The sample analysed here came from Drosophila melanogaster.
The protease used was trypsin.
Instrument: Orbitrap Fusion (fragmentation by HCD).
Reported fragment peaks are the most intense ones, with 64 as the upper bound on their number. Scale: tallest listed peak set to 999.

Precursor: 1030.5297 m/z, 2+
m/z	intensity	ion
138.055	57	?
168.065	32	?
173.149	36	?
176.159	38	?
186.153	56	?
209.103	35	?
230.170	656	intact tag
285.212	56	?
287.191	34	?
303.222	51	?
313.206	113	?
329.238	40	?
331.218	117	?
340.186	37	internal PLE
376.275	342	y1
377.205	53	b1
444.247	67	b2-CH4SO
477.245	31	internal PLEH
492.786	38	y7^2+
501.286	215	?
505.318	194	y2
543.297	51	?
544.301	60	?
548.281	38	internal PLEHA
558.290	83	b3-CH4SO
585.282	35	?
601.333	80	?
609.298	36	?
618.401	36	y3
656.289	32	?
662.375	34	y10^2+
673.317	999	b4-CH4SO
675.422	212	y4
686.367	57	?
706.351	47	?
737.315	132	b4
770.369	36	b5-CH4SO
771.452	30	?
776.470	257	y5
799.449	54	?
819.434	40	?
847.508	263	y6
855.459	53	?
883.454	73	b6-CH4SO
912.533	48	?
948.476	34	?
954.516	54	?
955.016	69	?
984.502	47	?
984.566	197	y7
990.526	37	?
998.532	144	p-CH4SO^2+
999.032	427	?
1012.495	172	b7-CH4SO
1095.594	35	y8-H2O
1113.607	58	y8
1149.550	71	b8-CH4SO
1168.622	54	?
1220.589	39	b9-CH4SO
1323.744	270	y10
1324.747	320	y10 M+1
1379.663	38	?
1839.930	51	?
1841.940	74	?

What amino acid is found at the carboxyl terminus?
Lysine, K.

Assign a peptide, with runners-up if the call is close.
[TMT6plex]-M[Oxidation]MNDPLEHATGIEK[TMT6plex] (confidence 98%)

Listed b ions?
b1 and b4.

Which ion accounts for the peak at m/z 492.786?
The peak at m/z 492.786 belongs to y7^2+, i.e. the last 7 residues (HATGIEK), charge 2+.